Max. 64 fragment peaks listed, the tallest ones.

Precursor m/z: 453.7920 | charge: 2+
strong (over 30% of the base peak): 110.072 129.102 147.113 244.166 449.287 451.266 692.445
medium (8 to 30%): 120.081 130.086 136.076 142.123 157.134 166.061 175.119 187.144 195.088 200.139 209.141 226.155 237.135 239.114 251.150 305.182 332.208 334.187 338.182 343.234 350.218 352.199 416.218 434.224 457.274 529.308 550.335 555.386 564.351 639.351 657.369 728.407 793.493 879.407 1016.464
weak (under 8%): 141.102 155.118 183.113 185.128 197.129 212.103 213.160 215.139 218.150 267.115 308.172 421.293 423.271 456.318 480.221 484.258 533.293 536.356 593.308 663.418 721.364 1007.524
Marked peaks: 147.113 [y1 +K], 244.166 [y2 +P], 343.234 [y3 +V], 456.318 [y4 +I], 555.386 [y5 +V], 692.445 [y6 +H], 793.493 [y7 +T], 215.139 [b2 +IT], 352.199 [b3 +H], 451.266 [b4 +V], 564.351 [b5 +I], 663.418 [b6 +V], 129.102 [y1-H2O], 130.086 [y1-NH3], 226.155 [y2-H2O], 197.129 [b2-H2O], 334.187 [b3-H2O], 187.144 [a2], 423.271 [a4], 536.356 [a5], 209.141 [internal HV-CO], 213.160 [internal VI], 237.135 [internal HV], 239.114 [internal TH], 338.182 [internal THV], 350.218 [internal HVI], 449.287 [internal HVIV], 110.072 [imm. H]
Putative peptide: ITHVIVPK
Estimated probability: 99%
Alternatives: none
Chemical formula: C43H75N11O10; Intensity explained: 68%; Cleavages seen: 7 of 7; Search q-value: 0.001; Observed mass: 905.569 Da; Order taken from the database: none

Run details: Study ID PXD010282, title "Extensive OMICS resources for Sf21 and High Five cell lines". Species in the dataset: Spodoptera frugiperda and Trichoplusia ni. Recorded for this sample: strain: Sf21; material: cells; extract: tryptic peptides, high pH reversed-phase prefractionated; method: MaxQuant Andromeda peak list, HCD FTMS. The sample was digested using trypsin. The peak lists were processed by MaxQuant, which moves fragments of known charge to their 1+ m/z.